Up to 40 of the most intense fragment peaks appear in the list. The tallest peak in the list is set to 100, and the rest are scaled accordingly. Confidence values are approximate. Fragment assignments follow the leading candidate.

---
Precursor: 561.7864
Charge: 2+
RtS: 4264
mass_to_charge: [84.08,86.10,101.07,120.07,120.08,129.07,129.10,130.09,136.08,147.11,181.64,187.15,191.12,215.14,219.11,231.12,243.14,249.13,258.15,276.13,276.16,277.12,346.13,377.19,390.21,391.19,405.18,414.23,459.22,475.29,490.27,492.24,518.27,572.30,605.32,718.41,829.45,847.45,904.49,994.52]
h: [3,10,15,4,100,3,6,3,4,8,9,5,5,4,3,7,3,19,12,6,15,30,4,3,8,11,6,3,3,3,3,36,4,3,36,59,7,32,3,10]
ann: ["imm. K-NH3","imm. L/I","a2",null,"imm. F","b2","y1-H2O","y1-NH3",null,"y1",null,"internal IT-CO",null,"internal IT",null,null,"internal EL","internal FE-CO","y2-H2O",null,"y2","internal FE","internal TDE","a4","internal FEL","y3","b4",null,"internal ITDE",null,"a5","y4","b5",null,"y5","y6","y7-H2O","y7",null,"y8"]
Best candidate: GAFELITDEK (99%)
Chemical formula: C50H79N11O18
Precursor mass error: -2.0 ppm
Matched intensity: 90%
Bond coverage: 8 of 9
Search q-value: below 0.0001
Observed mass: 1121.558 Da
Stretches of unproven order: G1-A2

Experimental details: The sample was obtained from Arabidopsis thaliana. Conditions of this sample: genotype: DCS1 overexpression (YFP tag); treatment: immunoprecipitation bait DCS1 (YFP tag). Digestion enzyme: trypsin. Spectra from Orbitrap Fusion, fragmentation method HCD.